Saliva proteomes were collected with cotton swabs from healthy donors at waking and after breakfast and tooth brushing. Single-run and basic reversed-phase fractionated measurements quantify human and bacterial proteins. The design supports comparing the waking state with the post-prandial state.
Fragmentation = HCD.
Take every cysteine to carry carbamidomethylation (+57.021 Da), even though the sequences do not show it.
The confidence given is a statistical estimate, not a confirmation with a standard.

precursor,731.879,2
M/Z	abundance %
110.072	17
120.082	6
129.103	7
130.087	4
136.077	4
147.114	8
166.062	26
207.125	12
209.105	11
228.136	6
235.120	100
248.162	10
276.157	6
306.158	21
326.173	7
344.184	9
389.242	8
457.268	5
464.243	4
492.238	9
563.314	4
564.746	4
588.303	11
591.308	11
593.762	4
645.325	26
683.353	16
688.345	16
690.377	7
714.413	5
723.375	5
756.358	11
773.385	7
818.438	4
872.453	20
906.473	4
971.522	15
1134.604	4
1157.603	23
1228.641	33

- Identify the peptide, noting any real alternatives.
  PHAWVVQGPGGETK
Reliability: 0.99
Alternatives: none close

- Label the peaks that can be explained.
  {"imm H": 110.072, "y1-H2O+": 129.103, "y1-NH3+": 130.087, "y1+": 147.114, "a2+": 207.125, "int. HA": 209.105, "int. VQ": 228.136, "b2+": 235.120, "y2+": 248.162, "b3+": 306.158, "a4+": 464.243, "b4+": 492.238, "a5+": 563.314, "y6+": 588.303, "b5+": 591.308, "y7+": 645.325, "y13++": 683.353, "b6+": 690.377, "y8-NH3+": 756.358, "y8+": 773.385, "b7+": 818.438, "y9+": 872.453, "y10+": 971.522, "y11+": 1157.603, "y12+": 1228.641}

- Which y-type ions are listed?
  y1, y2, y6, y7, y8, y9, y10, y11, y12 and y13.

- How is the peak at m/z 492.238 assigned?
  The peak at m/z 492.238 is the ion b4+, which here means the first 4 residues (PHAW), charge 1+.

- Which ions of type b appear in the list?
  b2, b3, b4, b5, b6 and b7.